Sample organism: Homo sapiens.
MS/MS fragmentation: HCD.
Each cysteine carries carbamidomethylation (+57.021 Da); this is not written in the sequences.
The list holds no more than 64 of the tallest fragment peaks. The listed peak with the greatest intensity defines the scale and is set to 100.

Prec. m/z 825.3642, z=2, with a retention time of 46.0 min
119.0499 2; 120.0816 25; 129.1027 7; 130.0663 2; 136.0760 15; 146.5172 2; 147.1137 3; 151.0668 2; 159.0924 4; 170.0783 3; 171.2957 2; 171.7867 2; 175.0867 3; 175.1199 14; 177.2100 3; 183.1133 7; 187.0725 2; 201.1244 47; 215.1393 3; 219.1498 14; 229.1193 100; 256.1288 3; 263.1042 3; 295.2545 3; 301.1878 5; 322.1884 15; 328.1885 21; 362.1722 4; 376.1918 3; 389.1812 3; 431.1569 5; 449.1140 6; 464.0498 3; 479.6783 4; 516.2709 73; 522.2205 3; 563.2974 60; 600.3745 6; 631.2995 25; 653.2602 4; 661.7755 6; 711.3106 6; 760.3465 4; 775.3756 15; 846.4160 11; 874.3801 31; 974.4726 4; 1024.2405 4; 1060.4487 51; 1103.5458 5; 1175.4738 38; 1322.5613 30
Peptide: VEVFDGENEN(+0.98)GHFR
Certainty: 99%
Mods: deamidation on N10
Elemental formula: C71H100N20O26
Theoretical neutral mass: 1648.7118 Da
Intensity explained: 66%
Protein's organism: Homo sapiens
Neutral mass: 1648.714 Da
Peak assignments: b_2+ at 229.12 | y_4+ at 516.27 | y_9+ at 1060.45 | a_2+ at 201.12 | y_10+ at 1175.47 | y_7+ at 874.38 | y_5+ at 631.30 | F immonium at 120.08 | b_3+ at 328.19 | y_2+ at 322.19 | y_1+ at 175.12 | y_11++ at 661.78 | y_12++ at 711.31 | y_6+ at 760.35 | y_11-NH3++ at 653.26 | int VFD at 362.17 | int FD at 263.10 | y_9-NH3++ at 522.22 | int GE at 187.07